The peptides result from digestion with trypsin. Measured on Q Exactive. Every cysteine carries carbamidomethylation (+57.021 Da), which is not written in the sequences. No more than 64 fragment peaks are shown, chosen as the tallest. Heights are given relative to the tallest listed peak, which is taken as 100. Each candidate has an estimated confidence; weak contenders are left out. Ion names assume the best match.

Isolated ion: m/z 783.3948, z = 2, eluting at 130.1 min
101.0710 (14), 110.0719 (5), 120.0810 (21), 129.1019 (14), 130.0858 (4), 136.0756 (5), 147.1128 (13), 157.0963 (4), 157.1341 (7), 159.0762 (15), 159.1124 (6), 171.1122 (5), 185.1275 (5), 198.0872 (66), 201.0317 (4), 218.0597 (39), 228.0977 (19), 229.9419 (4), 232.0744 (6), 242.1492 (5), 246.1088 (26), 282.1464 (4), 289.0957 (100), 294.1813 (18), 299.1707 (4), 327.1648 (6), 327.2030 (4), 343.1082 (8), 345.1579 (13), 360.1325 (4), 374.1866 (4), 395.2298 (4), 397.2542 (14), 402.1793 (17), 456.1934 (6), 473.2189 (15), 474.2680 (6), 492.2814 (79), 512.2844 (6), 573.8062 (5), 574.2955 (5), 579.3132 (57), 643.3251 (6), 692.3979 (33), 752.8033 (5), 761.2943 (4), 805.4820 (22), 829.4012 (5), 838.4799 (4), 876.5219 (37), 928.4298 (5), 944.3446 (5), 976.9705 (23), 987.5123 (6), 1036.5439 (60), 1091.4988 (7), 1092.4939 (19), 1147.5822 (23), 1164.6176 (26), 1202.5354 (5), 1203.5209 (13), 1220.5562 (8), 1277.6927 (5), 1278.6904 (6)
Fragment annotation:
ion	m/z
y1	147.1128
y2	294.1813
y3	395.2298
y4	492.2814
y5	579.3132
y6	692.3979
y7	805.4820
y8	876.5219
y9	1036.5439
y10	1164.6176
y11	1277.6927
b2	218.0597
b3	289.0957
b4	402.1793
y1-H2O	129.1019
y1-NH3	130.0858
y4-H2O	474.2680
y10-NH3	1147.5822
y10-H2O++	573.8062
y10-NH3++	574.2955
a4	374.1866
int AL-CO	157.1341
int AL	185.1275
int CA	232.0744
int LQ	242.1492
int CAL	345.1579
int QCA	360.1325
int CALQ	473.2189
Q immonium	101.0710
F immonium	120.0810
y11 M+1	1278.6904
Peptide call: GCALQCAILSPTFK - 99%
Elemental formula: C68H112N18O20S2 | Calculated monoisotopic mass: 1564.7742 Da | Intensity explained: 67% | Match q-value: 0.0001